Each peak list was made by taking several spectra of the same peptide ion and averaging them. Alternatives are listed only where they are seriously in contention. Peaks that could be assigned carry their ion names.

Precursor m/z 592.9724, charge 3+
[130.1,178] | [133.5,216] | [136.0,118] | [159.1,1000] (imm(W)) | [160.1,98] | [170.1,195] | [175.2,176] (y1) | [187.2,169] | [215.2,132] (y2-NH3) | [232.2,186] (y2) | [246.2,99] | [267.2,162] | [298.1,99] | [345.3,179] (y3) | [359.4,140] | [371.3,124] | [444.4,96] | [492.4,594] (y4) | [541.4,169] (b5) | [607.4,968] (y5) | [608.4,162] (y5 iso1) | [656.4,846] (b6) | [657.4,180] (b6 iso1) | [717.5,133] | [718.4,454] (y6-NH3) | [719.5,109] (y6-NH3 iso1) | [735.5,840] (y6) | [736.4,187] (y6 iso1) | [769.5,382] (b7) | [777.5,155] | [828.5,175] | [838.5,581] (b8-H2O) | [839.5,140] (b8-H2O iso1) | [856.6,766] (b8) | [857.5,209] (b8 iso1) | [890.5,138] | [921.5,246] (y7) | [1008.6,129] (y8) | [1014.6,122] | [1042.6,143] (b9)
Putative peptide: GLRVDDLSWQDFLGR [near certain, 99%]
PTMs: none
Formula: C79H121N23O24
Explained intensity: 78%
Backbone bonds with an ion: 10 of 14
Residues whose order the peaks leave open: G1-D5

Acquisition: Source species: Zea mays. Fragmentation by HCD. Fragment tolerance: 0.5 m/z.